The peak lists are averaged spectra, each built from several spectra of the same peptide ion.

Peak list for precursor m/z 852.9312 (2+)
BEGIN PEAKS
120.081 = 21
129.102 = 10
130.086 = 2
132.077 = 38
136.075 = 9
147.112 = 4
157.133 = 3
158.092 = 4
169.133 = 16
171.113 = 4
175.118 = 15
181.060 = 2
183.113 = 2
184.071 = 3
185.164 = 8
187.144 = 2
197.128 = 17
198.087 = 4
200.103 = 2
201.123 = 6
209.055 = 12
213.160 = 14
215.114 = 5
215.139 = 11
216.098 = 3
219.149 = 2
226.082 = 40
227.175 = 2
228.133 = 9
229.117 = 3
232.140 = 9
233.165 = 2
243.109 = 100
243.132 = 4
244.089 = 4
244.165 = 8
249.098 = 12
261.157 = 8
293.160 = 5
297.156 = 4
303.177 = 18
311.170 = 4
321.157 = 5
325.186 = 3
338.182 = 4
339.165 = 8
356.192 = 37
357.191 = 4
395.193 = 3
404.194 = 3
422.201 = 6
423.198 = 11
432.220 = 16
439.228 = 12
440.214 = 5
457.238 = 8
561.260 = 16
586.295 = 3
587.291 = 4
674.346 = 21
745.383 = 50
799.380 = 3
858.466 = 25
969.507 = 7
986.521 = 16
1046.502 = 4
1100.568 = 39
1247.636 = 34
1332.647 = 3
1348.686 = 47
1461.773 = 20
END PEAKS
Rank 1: NQLTFN(deam)QIALEEAGR (85%); N(deam)QLTFNQIALEEAGR (15%)
Mods: deamidation on N6 | Explained intensity: 56% | Bonds covered: 12 of 14 | Source protein: DNA polymerase I (polA, P00582) | Stretches of unproven order: N1-Q2, F5-N6
Peak identities for the leading candidate: 120.081 imm. F; 158.092 y1-NH3; 175.118 y1; 187.144 internal-LT-CO; 197.128 internal-LT-H2O; 215.114 a2; 215.139 internal-LT; 216.098 internal-N(deam)Q-CO; 226.082 b2-NH3; 232.140 y2; 243.109 b2; 243.132 internal-LE; 244.089 internal-N(deam)Q; 303.177 y3; 338.182 b3-H2O; 339.165 b3-NH3; 356.192 b3; 357.191 b3 M+1; 432.220 y4; 439.228 b4-H2O; 440.214 b4-NH3; 457.238 b4; 561.260 y5; 586.295 b5-H2O; 674.346 y6; 745.383 y7; 858.466 y8; 969.507 y9-NH3; 986.521 y9; 1332.647 y12-NH3

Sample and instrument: Species of origin: Escherichia coli. MS2 fragmentation method: HCD.